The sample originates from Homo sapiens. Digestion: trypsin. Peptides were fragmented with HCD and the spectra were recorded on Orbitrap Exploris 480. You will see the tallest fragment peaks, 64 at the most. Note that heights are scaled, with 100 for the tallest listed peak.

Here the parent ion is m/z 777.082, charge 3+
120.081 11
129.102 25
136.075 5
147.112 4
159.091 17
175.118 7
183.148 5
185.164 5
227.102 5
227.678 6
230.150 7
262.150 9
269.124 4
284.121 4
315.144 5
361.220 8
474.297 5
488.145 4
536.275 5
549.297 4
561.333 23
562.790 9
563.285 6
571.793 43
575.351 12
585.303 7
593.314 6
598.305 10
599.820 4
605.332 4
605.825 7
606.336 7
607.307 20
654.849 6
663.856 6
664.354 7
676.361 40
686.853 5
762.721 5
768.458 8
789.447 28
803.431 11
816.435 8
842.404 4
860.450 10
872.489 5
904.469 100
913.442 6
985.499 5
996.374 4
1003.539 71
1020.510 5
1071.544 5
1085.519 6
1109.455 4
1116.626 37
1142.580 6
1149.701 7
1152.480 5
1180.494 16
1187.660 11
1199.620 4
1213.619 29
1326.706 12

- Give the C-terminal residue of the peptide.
  Arginine, written R.

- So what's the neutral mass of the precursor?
  2328.224 Da, obtained as 3 × (m/z − 1.00728).

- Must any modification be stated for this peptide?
  No modification to report.

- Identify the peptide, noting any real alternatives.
  KTPESFLGPNAALVDLDSLVSR 99%

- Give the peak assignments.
  y1 (175.12) | y2 (262.15) | y3 (361.22) | y4 (474.30) | y5 (561.33) | y6 (676.36) | y7 (789.45) | y8 (904.47) | y9 (1003.54) | y10 (1116.63) | y11 (1187.66) | b2 (230.15) | b7 (803.43) | b8 (860.45) | b10 (1071.54) | b10^2+ (536.28) | b11 (1142.58) | b11^2+ (571.79) | b12 (1213.62) | b12^2+ (607.31) | b13 (1326.71) | b13^2+ (663.86) | b11-18^2+ (562.79) | b11-17^2+ (563.29) | b12-18^2+ (598.31) | b13-18^2+ (654.85) | internal PE (227.10) | internal GPN (269.12) | imm. F (120.08) | b13^2+ M+1 (664.35)